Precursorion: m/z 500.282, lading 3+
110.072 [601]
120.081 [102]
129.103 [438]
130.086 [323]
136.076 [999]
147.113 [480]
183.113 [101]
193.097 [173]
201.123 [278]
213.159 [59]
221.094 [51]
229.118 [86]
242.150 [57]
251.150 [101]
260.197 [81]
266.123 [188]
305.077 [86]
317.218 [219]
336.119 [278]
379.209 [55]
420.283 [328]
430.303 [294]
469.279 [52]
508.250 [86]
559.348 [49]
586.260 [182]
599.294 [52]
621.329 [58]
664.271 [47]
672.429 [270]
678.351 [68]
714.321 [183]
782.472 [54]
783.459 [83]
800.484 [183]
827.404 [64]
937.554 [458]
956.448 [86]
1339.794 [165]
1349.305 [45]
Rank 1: IDGYLHQLELGLK (prob. 0.99)
Modified residues: none; Calculated monoisotopic mass: 1497.8191 Da; Bonds covered: 9 of 12; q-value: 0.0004; Protein match: Presequence protease, mitochondrial (SMACR_03968, A0A8S9A362); Protein positions: 412-424; Neutral mass: 1497.824 Da; Residues whose order the peaks leave open: I1-D2, G3-L5
Assignments: imm. Y = 136.076 | imm. H = 110.072 | y1+ = 147.113 | y8+ = 937.554 | y1-H2O+ = 129.103 | y1-NH3+ = 130.086 | y4+ = 430.303 | a2+ = 201.123 | internal DGY = 336.119 | y6+ = 672.429 | y3+ = 317.218 | internal HQ = 266.123 | y7+ = 800.484 | internal GY-CO = 193.097 | internal LH = 251.150 | b2+ = 229.118 | internal HQLE = 508.250 | y7-NH3+ = 783.459 | y2+ = 260.197 | b7+ = 827.404 | internal QL = 242.150 | internal LHQ = 379.209 | y7-H2O+ = 782.472 | y8++ = 469.279 | internal GY = 221.094 | y5+ = 559.348

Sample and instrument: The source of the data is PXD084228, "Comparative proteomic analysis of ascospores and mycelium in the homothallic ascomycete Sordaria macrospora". Sampled organism(s): Sordaria macrospora. Conditions of this sample: genotype: wild type; medium: SWG medium. Enzymatic digestion was performed using trypsin. Instrument: Q Exactive HF; fragmentation: HCD.